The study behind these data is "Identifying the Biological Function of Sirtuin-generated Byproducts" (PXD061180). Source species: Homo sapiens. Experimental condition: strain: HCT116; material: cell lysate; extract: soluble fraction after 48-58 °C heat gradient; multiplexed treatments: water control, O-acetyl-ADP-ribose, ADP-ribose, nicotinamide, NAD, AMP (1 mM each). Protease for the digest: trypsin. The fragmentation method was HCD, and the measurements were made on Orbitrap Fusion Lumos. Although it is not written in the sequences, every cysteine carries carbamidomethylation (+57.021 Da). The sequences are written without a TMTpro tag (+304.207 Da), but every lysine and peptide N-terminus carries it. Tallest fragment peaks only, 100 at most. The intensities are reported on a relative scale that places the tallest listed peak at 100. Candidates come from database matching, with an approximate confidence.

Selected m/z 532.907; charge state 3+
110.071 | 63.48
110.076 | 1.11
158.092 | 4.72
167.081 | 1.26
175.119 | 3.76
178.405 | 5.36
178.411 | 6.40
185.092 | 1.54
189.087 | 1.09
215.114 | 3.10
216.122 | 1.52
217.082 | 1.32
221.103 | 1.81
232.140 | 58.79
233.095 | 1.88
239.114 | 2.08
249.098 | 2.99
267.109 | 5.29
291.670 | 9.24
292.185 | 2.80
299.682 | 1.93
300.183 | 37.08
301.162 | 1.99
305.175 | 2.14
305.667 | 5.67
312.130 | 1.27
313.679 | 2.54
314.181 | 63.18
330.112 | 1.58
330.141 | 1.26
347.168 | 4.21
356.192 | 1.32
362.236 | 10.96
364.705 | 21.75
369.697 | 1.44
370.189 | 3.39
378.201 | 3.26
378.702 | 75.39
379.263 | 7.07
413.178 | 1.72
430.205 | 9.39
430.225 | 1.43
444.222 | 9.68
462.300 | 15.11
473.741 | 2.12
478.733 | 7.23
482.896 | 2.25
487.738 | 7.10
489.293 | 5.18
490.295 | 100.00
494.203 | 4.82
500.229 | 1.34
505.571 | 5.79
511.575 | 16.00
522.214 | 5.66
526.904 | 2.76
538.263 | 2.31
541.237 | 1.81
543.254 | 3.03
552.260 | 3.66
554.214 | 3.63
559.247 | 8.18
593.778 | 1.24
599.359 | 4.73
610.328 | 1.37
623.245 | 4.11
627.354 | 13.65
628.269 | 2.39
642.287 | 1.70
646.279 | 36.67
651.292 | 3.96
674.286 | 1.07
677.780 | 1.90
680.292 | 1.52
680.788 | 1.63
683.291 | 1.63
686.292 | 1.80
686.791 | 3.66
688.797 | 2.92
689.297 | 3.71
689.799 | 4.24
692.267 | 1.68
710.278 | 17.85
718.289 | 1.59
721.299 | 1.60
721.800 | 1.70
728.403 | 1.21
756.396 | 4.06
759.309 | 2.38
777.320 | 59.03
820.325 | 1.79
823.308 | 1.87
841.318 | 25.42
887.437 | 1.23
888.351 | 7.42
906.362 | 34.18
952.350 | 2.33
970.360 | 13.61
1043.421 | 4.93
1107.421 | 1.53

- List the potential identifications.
  GQHEMSEM[Oxidation]DGR
Estimated confidence: 0.99

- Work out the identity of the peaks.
  110.071: H immonium, 158.092: y1-NH3, 175.119: y1, 189.087: SE-CO internal, 215.114: y2-NH3, 217.082: SE internal, 232.140: y2, 239.114: HE-CO internal, 249.098: HE-H2O internal, 267.109: HE internal, 305.175: b3-H2O++, 305.667: b3-NH3++, 312.130: y5++, 314.181: b3++, 330.141: y3-NH3, 347.168: y3, 362.236: b1, 369.697: b4-H2O++, 370.189: b4-NH3++, 378.702: b4++, 430.205: y4-CH4SO, 444.222: b5++, 462.300: a2, 478.733: b6-H2O++, 487.738: b6++, 490.295: b2, 494.203: y4, 511.575: prec-CH4SO+++, 522.214: y9-CH4SO++, 526.904: prec-H2O+++, 543.254: b7-H2O++, 552.260: b7++, 554.214: y9++, 559.247: y5-CH4SO, 599.359: a3, 610.328: b3-NH3, 623.245: y5, 627.354: b3, 646.279: y6-CH4SO, 674.286: b9-H2O++, 683.291: b9++, 692.267: y6-H2O, 710.278: y6, 728.403: a4, 756.396: b4, 777.320: y7-CH4SO, 823.308: y7-H2O, 841.318: y7, 887.437: b5, 906.362: y8-CH4SO, 952.350: y8-H2O, 970.360: y8, 1043.421: y9-CH4SO, 1107.421: y9

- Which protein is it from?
  Desmoglein-2 (DSG2, Q14126), residues 707 to 717.

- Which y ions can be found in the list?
  y1, y2, y3, y4, y5, y6, y7, y8 and y9.

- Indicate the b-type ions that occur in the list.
  b1, b2, b3, b4, b5, b6, b7 and b9.